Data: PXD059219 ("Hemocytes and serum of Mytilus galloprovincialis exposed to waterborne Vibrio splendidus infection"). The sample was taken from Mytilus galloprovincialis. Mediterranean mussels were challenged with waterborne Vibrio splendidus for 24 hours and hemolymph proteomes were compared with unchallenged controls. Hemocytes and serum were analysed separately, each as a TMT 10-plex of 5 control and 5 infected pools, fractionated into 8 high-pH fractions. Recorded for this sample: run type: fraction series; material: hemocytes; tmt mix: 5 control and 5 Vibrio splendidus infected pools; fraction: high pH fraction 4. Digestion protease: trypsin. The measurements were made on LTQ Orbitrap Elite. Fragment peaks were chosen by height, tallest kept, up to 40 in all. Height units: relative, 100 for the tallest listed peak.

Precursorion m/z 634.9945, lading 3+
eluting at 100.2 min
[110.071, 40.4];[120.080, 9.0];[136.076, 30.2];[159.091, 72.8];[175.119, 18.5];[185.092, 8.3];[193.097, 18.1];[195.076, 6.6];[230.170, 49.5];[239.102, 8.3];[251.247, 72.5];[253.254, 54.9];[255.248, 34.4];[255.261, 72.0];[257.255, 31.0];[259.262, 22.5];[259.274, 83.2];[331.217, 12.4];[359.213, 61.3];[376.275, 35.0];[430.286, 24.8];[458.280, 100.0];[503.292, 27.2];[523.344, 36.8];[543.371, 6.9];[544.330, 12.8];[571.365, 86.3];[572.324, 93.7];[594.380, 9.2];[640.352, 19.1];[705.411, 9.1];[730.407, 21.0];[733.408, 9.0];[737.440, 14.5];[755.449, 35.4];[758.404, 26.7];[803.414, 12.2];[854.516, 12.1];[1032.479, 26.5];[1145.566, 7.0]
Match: (+229.16)-EVNWINDYHTQVR
Assignment confidence: 99%
Lower-ranked matches: -
Mods: a TMT 6/10/11-plex tag on the N-terminus | Calculated mass: 1901.9587 Da | Error: +1.6 ppm | Matched intensity: 49% | Bond coverage: 9 of 12 | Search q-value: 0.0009 | Order not fixed by the main ion series: N6-D7, T10-V12
Annotated peaks: 175.12 is y1 | 503.29 is y4 | 640.35 is y5 | 803.41 is y6 | 1032.48 is y8 | 1145.57 is y9 | 359.21 is b1 | 458.28 is b2 | 572.32 is b3 | 758.40 is b4 | 331.22 is a1 | 430.29 is a2 | 544.33 is a3 | 730.41 is a4 | 110.07 is Imm-H | 136.08 is Imm-Y | 159.09 is Imm-W | 230.17 is cleaved tag